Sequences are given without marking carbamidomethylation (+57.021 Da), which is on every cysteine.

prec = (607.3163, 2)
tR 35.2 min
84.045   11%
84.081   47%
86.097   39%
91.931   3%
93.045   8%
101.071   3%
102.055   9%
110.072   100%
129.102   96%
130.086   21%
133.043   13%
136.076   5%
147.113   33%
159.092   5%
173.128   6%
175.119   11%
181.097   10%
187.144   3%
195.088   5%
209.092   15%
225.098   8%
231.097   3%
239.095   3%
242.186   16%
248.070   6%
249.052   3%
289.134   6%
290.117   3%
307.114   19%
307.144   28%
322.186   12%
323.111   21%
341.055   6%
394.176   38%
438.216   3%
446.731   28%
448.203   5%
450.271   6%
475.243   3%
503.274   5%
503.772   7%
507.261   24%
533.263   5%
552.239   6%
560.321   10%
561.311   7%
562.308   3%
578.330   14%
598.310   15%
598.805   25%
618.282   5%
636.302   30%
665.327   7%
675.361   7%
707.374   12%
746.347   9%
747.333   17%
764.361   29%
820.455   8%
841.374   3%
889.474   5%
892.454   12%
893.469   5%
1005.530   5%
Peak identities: y1-H2O+ at 129.102; imm K-NH3 at 84.081; imm L/I at 86.097; y3+ at 394.176; y1+ at 147.113; y5+ at 636.302; y6+ at 764.361; y2+ at 307.144; y7++ at 446.731; parent-NH3++ at 598.805; y4+ at 507.261; y1-NH3+ at 130.086; y6-NH3+ at 747.333; int(IK) at 242.186; parent-H2O++ at 598.310; b2+ at 209.092; b5+ at 578.330; imm C(cam) at 133.043; b6+ at 707.374; y7+ at 892.454; a1+ at 84.045; a2+ at 181.097; b5-H2O+ at 560.321; imm E at 102.055; y6-H2O+ at 746.347; b7+ at 820.455; int(SC) at 248.070; b4+ at 450.271; y2-H2O+ at 289.134; y8++ at 503.274; y8+ at 1005.530; b8-H2O+ at 889.474; imm Q at 101.071; y7-NH3++ at 438.216; y2-NH3+ at 290.117
First choice: [-17.0265]-QPIKQELSCK
Confidence: 99%
Modifications: cyclisation to pyroglutamate on the N-terminus
Calculated monoisotopic mass: 1212.6173 Da
Matched intensity: 70%
Bond coverage: 8 of 9
Protein: Zinc finger protein ZIC 3 (ZIC3, O60481)
Location: 245-254
Taxon: Homo sapiens

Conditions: Organism of origin: Homo sapiens. The protein sample was treated with trypsin for digestion. For these spectra the fragmentation method was HCD.